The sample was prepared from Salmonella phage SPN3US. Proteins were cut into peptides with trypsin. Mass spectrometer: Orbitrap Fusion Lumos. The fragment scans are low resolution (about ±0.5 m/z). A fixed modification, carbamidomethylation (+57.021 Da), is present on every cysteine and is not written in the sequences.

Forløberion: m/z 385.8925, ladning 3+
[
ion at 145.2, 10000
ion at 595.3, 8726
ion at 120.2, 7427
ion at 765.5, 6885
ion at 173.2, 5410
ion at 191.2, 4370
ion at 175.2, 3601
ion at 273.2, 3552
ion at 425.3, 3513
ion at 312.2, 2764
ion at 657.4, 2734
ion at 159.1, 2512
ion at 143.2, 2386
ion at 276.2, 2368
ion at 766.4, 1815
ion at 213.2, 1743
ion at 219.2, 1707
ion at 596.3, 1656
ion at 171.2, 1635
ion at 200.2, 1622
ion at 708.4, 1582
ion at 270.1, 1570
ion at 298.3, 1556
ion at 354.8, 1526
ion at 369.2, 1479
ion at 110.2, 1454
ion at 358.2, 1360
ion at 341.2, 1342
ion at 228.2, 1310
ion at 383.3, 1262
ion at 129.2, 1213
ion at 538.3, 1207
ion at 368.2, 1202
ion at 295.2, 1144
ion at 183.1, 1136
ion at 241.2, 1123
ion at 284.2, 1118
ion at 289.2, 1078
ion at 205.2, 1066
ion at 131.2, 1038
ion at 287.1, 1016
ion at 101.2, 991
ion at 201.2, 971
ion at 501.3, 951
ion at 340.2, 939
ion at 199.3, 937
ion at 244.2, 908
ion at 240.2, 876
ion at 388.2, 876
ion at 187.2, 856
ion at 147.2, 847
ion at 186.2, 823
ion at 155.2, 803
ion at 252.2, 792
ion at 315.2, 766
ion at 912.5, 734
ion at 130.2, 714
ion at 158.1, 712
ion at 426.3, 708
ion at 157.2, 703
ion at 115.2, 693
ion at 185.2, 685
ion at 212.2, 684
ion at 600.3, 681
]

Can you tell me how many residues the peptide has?
It has 11 residues.

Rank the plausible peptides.
TAAFGLGLLHR, 0.99

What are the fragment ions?
175.2 is y(1) | 312.2 is y(2) | 425.3 is y(3) | 213.2 is y(3) 2+ | 538.3 is y(4) | 595.3 is y(5) | 298.3 is y(5) 2+ | 708.4 is y(6) | 354.8 is y(6) 2+ | 765.5 is y(7) | 383.3 is y(7) 2+ | 912.5 is y(8) | 173.2 is b(2) | 244.2 is b(3) | 158.1 is y(1)-NH3 | 295.2 is y(2)-NH3 | 600.3 is b(7)-H2O | 145.2 is a(2) | 120.2 is Imm-F | 426.3 is y(3) iso1 | 596.3 is y(5) iso1 | 766.4 is y(7) iso1